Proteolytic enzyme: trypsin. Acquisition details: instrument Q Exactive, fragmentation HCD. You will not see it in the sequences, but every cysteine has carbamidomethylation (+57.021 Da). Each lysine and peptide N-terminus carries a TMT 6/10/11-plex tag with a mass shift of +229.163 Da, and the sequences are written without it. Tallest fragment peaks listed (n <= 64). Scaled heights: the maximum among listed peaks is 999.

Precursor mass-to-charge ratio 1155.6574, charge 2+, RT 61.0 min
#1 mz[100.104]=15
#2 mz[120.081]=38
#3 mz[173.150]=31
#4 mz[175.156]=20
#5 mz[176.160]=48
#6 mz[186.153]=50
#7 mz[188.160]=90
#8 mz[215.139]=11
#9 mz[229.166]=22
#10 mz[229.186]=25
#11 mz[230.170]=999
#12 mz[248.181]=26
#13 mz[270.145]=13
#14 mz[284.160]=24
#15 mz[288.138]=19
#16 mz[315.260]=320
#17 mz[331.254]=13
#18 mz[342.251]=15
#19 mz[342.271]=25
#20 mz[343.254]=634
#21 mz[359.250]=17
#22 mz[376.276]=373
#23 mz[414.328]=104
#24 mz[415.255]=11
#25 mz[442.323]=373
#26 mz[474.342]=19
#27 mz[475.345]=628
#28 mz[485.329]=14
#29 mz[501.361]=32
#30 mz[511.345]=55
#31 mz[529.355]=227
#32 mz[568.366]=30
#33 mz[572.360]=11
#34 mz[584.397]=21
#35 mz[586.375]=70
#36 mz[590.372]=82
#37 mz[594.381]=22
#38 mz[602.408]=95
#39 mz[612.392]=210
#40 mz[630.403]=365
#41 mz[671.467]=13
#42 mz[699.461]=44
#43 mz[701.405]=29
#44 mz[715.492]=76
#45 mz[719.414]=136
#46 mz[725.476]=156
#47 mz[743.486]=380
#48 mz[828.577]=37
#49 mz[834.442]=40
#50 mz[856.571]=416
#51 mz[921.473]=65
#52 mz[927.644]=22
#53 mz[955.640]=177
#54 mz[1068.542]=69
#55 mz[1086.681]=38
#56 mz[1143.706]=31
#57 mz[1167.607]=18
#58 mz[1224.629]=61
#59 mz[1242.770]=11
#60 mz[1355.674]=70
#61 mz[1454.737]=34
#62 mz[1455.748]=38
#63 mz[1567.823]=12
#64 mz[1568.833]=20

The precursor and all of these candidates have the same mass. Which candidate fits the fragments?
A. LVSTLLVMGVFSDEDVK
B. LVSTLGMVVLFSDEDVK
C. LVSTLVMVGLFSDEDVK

A

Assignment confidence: 99%
Assigned peaks: 230.170 tag ion | 343.254 b1 | 475.345 y2 | 856.571 b6 | 743.486 b5 | 442.323 b2 | 376.276 y1 | 630.403 b4 | 315.260 a1 | 529.355 b3 | 612.392 b4-H2O | 955.640 b7 | 725.476 b5-H2O | 719.414 y4 | 414.328 a2 | 602.408 a4 | 590.372 y3 | 715.492 a5 | 1355.674 y10 | 1068.542 y7 | 921.473 y6 | 1224.629 y9 | 511.345 b3-H2O | 834.442 y5 | 1455.748 y11 M+1 | 1086.681 b8 | 120.081 imm. F | 828.577 a6 | 1454.737 y11 | 501.361 a3 | 1143.706 b9 | 701.405 y4-H2O | 927.644 a7 | 1568.833 y12 M+1 | 288.138 internal-VMG | 1167.607 y8 | 359.250 y1-NH3 | 1567.823 y12 | 215.139 internal-TL | 1242.770 b10 | 572.360 y3-H2O | 415.255 internal-STLL